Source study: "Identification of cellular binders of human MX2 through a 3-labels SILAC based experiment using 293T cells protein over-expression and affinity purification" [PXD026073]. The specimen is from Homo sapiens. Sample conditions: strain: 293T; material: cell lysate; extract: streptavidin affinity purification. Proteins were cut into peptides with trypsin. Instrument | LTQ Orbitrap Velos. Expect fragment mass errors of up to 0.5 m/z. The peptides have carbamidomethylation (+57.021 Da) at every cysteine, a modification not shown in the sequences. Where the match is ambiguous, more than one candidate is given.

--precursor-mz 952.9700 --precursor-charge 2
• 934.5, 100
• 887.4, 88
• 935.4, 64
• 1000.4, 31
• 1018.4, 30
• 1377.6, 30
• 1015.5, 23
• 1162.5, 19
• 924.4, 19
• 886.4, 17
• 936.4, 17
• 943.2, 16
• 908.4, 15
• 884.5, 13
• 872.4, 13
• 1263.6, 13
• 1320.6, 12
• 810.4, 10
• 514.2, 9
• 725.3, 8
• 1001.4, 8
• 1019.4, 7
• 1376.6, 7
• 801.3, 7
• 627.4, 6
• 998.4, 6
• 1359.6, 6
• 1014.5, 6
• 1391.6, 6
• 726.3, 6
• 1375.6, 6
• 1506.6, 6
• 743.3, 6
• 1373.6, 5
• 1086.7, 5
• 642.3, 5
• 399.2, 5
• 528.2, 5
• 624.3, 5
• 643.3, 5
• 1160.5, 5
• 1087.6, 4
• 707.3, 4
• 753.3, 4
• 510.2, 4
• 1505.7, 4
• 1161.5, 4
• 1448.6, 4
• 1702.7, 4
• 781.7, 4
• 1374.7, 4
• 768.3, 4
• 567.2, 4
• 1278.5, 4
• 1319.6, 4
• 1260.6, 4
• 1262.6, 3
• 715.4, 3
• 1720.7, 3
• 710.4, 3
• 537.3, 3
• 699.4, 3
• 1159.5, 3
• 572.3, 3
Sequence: VADGGGAGGTFQPYLDTLR(+10) (99%)
Mods: a heavy SILAC label on R19; Theoretical neutral mass: 1903.9304 Da; Matched intensity: 51%; Cleavages seen: 13 of 18; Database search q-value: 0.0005; Organism: Homo sapiens
Peak labels:
399.2: y3
510.2: b7-H2O
514.2: y4
528.2: b7
567.2: b8-H2O
624.3: b9-H2O
627.4: y5
642.3: b9
715.4: a10
743.3: b10
753.3: y14^2
810.4: y16^2
872.4: b11-H2O
887.4: y7
998.4: y8-NH3
1000.4: b12-H2O
1015.5: y8
1018.4: b12
1019.4: b12 13C
1162.5: y9
1260.6: b14-H2O
1263.6: y10
1278.5: b14
1320.6: y11
1359.6: y12-H2O
1373.6: b15-H2O
1377.6: y12
1391.6: b15
1448.6: y13
1505.7: y14
1506.6: b16
1702.7: b18-H2O
1720.7: b18